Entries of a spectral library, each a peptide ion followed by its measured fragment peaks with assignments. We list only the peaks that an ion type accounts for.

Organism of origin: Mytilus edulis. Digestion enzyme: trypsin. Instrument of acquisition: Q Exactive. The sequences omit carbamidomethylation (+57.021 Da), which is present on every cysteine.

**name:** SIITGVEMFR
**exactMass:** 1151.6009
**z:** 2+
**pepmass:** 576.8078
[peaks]
84.045 4.2 [immonium E-H2O]
86.097 100.0 [immonium L/I]
102.055 5.3 [immonium E]
120.081 20.4 [immonium F]
129.102 15.9 [int. GV-CO]
157.097 4.3 [int. GV]
158.092 4.9 [y1-NH3]
173.128 92.3 [a2]
175.119 16.0 [y1]
187.144 9.4 [int. IT-CO]
197.128 3.6 [int. IT-H2O]
201.123 34.9 [b2]
215.139 11.6 [int. IT]
229.118 1.6 [int. VE]
286.140 3.6 [int. GVE]
305.160 6.5 [y2-NH3]
314.206 1.9 [b3]
322.186 1.8 [y2]
387.187 4.1 [int. TGVE]
436.200 1.6 [y3-NH3]
453.226 12.1 [y3]
582.269 13.2 [y4]
681.337 7.1 [y5]
738.357 46.0 [y6]
839.405 76.8 [y7]
934.472 3.9 [y8-H2O]
952.489 45.3 [y8]
$$$$
Match confidence: secure

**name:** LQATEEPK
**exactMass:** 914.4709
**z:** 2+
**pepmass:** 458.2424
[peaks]
70.066 18.5 [immonium P]
74.061 6.5 [immonium T]
84.045 10.2 [immonium E-H2O]
84.081 27.6 [immonium K-NH3]
86.097 100.0 [immonium L/I]
101.071 5.7 [immonium Q]
102.055 7.1 [immonium E]
129.102 44.3 [y1-H2O]
130.086 8.0 [y1-NH3]
147.113 13.0 [y1]
155.081 3.4 [int. AT-H2O]
173.092 2.0 [int. AT]
214.155 1.5 [a2]
225.123 12.1 [b2-NH3]
226.155 8.3 [y2-H2O]
231.097 1.5 [int. TE]
242.150 16.5 [b2]
244.165 51.7 [y2]
259.092 1.6 [int. EE]
284.124 5.4 [int. ATE-H2O]
302.132 1.6 [int. ATE]
355.199 10.4 [y3-H2O]
360.139 2.0 [int. TEE]
373.208 4.4 [y3]
392.695 8.5 [y7-H2O²⁺]
431.176 1.4 [int. ATEE]
502.250 3.6 [y4]
603.303 8.4 [y5]
656.325 3.7 [y6-H2O]
674.334 34.7 [y6]
785.365 10.0 [y7-NH3]
802.393 5.7 [y7]
$$$$
Match confidence: secure